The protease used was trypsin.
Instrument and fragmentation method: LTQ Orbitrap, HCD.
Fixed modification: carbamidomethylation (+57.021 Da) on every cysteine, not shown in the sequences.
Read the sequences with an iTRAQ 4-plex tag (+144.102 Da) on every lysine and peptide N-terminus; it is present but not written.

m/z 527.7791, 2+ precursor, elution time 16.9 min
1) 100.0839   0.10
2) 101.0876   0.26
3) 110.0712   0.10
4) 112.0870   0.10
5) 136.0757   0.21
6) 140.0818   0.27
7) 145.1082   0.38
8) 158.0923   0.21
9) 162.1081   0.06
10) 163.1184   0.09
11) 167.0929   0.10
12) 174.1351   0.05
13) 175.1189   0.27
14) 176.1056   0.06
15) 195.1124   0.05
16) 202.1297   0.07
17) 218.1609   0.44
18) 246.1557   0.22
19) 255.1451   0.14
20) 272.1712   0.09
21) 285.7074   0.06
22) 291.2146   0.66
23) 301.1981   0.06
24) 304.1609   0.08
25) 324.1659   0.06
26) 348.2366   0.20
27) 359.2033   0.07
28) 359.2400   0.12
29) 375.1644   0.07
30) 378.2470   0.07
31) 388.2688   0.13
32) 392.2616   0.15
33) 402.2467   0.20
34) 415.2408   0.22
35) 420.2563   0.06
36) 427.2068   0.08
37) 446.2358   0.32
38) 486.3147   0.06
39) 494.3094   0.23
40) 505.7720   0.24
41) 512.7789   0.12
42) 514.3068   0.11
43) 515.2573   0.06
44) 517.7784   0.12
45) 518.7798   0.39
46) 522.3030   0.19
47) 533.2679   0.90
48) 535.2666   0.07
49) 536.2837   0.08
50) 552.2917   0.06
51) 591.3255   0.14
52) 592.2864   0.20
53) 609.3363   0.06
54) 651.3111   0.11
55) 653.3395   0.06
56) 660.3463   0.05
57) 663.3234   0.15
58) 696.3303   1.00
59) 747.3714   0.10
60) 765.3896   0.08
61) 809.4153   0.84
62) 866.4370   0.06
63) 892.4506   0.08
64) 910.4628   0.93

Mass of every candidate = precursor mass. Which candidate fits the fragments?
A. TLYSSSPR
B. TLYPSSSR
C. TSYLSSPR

A, that is, TLYSSSPR. Number of matched b and y ions: 11 for A, 7 for B and 7 for C.

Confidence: 0.90
Peaks accounted for:
- 112.0870: immonium R-NH3
- 136.0757: immonium Y
- 145.1082: intact tag
- 158.0923: y1-NH3
- 175.1189: y1
- 218.1609: a1
- 246.1557: b1
- 255.1451: y2-NH3
- 272.1712: y2
- 359.2033: y3
- 359.2400: b2
- 446.2358: y4
- 494.3094: a3
- 515.2573: y5-H2O
- 518.7798: parent-H2O++
- 522.3030: b3
- 533.2679: y5
- 591.3255: b4-H2O
- 609.3363: b4
- 696.3303: y6
- 765.3896: b6-H2O
- 809.4153: y7